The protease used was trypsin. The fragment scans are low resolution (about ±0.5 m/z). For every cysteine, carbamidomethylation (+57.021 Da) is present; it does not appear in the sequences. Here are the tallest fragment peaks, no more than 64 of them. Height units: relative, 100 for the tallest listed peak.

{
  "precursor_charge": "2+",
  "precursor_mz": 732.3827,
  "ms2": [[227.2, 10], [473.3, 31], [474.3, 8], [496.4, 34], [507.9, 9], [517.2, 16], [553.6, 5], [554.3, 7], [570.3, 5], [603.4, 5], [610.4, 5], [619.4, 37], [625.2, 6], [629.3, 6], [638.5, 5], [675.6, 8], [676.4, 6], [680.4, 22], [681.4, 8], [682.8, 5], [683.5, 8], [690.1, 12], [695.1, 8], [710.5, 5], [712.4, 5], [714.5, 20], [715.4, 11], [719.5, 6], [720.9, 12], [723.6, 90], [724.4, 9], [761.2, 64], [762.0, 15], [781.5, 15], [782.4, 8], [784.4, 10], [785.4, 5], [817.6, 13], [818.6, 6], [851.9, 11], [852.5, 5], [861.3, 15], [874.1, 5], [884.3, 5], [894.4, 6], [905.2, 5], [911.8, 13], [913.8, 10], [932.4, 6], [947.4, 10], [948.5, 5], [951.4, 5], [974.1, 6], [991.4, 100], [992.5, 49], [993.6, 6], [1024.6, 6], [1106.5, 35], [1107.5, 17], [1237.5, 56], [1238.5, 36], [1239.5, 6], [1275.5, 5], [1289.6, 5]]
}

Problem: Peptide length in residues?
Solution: It has 12 residues.

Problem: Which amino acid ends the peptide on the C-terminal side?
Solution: Arginine (R).

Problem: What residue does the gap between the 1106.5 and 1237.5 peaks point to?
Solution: Here the gap is 131.0, a match for methionine (M) with its residue mass of 131.0.

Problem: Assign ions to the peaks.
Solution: 517.2 y4, 680.4 y5, 781.5 y6, 894.4 y7, 991.4 y8, 496.4 y8²⁺, 1106.5 y9, 1237.5 y10, 619.4 y10²⁺, 227.2 b2, 473.3 b4, 570.3 b5, 683.5 b6, 784.4 b7, 947.4 b8, 1289.6 b11, 723.6 prec-H2O²⁺, 474.3 b4 M+1, 681.4 y5 M+1, 782.4 y6 M+1, 785.4 b7 M+1, 948.5 b8 M+1, 992.5 y8 M+1, 1107.5 y9 M+1, 1238.5 y10 M+1

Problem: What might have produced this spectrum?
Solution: {"IIMDPLTYNEVR": 0.99}

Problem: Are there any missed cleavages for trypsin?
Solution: None present.

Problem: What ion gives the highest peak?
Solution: The peak at m/z 991.4 is y8: the last 8 residues (PLTYNEVR), charge 1+.

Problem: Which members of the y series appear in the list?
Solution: y4, y5, y6, y7, y8, y9 and y10.

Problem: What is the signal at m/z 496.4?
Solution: Identity of m/z 496.4: y8²⁺ - the last 8 residues (PLTYNEVR), charge 2+.